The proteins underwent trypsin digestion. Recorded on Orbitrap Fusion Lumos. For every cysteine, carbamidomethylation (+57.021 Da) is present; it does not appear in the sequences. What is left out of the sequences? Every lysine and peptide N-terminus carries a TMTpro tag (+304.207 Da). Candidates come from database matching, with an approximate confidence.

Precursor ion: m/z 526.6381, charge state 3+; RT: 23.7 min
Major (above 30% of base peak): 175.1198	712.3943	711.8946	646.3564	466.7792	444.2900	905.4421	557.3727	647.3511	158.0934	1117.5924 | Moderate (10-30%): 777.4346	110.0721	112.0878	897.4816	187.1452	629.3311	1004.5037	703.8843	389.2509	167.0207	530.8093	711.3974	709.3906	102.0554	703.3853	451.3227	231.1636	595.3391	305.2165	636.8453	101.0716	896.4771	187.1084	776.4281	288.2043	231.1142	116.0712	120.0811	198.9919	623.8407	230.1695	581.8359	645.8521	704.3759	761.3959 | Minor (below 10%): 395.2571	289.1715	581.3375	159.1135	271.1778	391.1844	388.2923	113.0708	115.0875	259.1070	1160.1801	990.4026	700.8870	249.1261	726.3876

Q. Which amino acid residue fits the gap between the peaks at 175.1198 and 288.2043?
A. The residue matching the gap of 113.0845 is leucine or isoleucine (L/I), residue mass 113.0841.

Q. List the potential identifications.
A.
  RLVGSDQETLR (confident, 99%)

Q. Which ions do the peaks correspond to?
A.
175.1198 y1
288.2043 y2
389.2509 y3
646.3564 y5
905.4421 y8
1004.5037 y9
1117.5924 y10
231.1636 b1++
466.7792 b6++
530.8093 b7++
595.3391 b8++
645.8521 b9++
158.0934 y1-NH3
271.1778 y2-NH3
629.3311 y5-NH3
557.3727 b2-NH3
636.8453 b9-H2O++
101.0716 Q immonium
102.0554 E immonium
112.0878 R-NH3 immonium
305.2165 whole tag

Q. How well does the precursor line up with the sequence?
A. Computed m/z 526.6359, giving +4.2 ppm error.

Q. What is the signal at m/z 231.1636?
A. It is b1++ at m/z 231.1636: the first residue (R), charge 2+.